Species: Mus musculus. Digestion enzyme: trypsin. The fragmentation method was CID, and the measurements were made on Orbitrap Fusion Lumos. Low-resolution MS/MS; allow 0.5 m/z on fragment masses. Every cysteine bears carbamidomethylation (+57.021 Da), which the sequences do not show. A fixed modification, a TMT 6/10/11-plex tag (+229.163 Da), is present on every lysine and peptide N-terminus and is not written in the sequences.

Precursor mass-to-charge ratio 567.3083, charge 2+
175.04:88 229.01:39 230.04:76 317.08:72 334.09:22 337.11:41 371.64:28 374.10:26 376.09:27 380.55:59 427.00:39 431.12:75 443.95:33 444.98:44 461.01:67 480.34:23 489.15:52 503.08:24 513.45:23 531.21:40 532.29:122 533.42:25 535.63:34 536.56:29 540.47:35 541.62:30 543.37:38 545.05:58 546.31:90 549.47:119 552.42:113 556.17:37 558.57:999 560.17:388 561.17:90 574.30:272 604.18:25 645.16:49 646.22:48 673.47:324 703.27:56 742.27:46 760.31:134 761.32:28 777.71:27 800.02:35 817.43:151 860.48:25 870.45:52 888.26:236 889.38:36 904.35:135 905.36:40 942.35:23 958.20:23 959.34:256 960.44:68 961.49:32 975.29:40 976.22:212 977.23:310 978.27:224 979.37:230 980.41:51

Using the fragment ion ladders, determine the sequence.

The 2+ precursor ion, m/z 567.3083, has neutral mass 1132.602 Da.

y ions: C-terminus first, starting mass water plus a proton (19.018):
y1 175.04: +156.02 = R
y3 374.10: +199.06 = a gap that could be A + Q
y5 574.30: +200.20 = a gap that could be A + E, or L/I + S, or T + V
y6 703.27: +128.97 = E
y7 817.43: +114.16 = N
Step from the final y ion to the whole peptide (MH+): 316.18 = S with the terminal +229.16

b-ion series, N-terminus onward, starting at 1.007 (a proton):
b1 317.08: +316.07 = S with the terminal +229.16
b2 431.12: +114.04 = N
b3 560.17: +129.05 = E
b5 760.31: +200.14 = a gap that could be A + E, or L/I + S, or T + V
b6 888.26: +127.95 = Q
b7 959.34: +71.08 = A
The gap from the last b ion to the whole peptide (MH+, less water) is 156.26, which corresponds to R

That gives SNE[200.14 Da]QAR; these steps do not settle the rest.

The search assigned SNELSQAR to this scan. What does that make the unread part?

200.14 Da is LS, whose residues add up to 200.116.
The whole peptide comes to 1132.604 Da, against 1132.602 measured.

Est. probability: 99%
Annotation:
y1	175.04
y2-NH3	229.01
b1	317.08
y3	374.10
b2	431.12
a3	532.29
y5-H2O	556.17
precursor-H2O++	558.57
b3	560.17
b3 isotope	561.17
y5	574.30
y6	703.27
b5-H2O	742.27
b5	760.31
b5 isotope	761.32
y7	817.43
b6	888.26
b6 isotope	889.38
b7-NH3	942.35
b7	959.34
b7 isotope	960.44